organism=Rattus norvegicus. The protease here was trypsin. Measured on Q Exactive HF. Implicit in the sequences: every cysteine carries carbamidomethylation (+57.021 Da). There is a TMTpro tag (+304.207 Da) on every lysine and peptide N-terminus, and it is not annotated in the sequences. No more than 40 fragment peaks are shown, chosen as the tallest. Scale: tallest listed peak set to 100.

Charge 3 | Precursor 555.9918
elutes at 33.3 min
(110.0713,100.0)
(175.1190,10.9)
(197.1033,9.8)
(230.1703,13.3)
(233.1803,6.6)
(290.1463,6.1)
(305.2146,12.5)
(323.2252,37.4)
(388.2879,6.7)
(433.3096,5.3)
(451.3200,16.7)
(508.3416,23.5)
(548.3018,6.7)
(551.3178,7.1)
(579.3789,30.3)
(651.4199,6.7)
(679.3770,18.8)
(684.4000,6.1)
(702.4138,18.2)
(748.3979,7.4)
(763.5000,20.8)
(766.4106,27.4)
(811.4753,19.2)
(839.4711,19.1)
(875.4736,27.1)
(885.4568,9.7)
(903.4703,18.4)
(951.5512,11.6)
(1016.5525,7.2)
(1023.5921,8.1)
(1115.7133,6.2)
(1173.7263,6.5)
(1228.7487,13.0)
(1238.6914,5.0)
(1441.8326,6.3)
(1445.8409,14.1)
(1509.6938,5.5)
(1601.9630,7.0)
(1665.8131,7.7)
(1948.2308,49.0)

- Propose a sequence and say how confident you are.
  M(ox)VQSHLAAGK
How sure: almost certain, 99%
Not ruled out: none in contention

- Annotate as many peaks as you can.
  - 110.0713: Imm-H
- 305.2146: cleaved tag
- 433.3096: y1-18
- 451.3200: y1
- 508.3416: y2
- 551.3178: b2
- 579.3789: y3
- 679.3770: b3
- 702.4138: b4-64
- 748.3979: b4-18
- 763.5000: y5
- 766.4106: b4
- 839.4711: b5-64
- 875.4736: a5
- 885.4568: b5-18
- 903.4703: b5
- 1016.5525: b6
- 1023.5921: b7-64